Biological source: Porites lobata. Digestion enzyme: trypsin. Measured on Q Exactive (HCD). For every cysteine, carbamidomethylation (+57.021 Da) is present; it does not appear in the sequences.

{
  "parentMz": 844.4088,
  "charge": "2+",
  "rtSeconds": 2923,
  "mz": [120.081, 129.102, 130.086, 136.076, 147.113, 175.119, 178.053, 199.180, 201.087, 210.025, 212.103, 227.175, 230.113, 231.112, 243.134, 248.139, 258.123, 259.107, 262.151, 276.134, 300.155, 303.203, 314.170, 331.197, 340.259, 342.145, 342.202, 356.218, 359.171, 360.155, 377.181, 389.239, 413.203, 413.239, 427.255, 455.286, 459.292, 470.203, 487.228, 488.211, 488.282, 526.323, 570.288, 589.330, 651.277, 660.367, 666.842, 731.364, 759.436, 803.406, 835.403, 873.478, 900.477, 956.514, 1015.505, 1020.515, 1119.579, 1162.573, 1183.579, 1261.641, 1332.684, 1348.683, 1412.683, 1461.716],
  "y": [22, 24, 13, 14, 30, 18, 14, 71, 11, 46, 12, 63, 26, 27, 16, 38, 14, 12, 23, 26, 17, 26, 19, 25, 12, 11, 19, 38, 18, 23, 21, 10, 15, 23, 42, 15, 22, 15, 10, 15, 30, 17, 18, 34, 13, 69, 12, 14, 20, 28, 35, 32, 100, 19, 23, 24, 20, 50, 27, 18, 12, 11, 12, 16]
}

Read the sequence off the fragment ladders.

Converting the precursor at m/z 844.4088 (2+) to neutral mass gives 1686.803 Da.

y-ion ladder, read starting at the C-terminus, from H2O plus a proton (19.018):
y1 147.113: +128.095 = K
y ion 303.203: +156.090 = a gap, perhaps R, or G + V
y ion 488.282: +185.079 = a gap, perhaps A + N, or G + Q
y ion 589.330: +101.048 = T
y ion 660.367: +71.037 = A
y ion 759.436: +99.069 = V
y ion 873.478: +114.042 = N
y ion 1020.515: +147.037 = M(+15.99)
y ion 1183.579: +163.064 = Y
y ion 1412.683: +229.104 = a gap, perhaps Q + T
The gap from the last y ion to the whole peptide (MH+) is 275.13, which corresponds to a gap, perhaps F + Q, or K + M(+15.99)

b series (read from the N-terminus; start 1.007, a proton):
b2 276.134: +275.127 = a gap, perhaps F + Q, or K + M(+15.99)
b3 377.181: +101.047 = T

Between the cleavages of b 377.181 and y 1183.579, by the precursor mass: 128.06 = Q

From these steps alone: <275.127>TQYM(+15.99)NVAT<185.079><156.090>K.

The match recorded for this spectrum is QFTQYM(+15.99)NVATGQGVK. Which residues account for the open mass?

QF weighs 275.127, for the gap of 275.127.
GQ weighs 185.080, for the gap of 185.079.
GV weighs 156.090, for the gap of 156.090.
The peptide's calculated mass is 1686.804 Da.

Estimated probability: 99%
Labelled peaks: F immonium (120.081), y1-H2O (129.102), y1-NH3 (130.086), Y immonium (136.076), y1 (147.113), ATG-H2O internal (212.103), ATG internal (230.113), a2 (248.139), b2-H2O (258.123), b2-NH3 (259.107), b2 (276.134), y3 (303.203), b3-H2O (359.171), b3-NH3 (360.155), b3 (377.181), b4-H2O (487.228), b4-NH3 (488.211), y5 (488.282), y6 (589.330), b5-NH3 (651.277), y7 (660.367), y8 (759.436), precursor-H2O++ (835.403), y9 (873.478), y10-CH4SO (956.514), y10 (1020.515), y11-CH4SO (1119.579), y11 (1183.579), y13-CH4SO (1348.683), y13 (1412.683)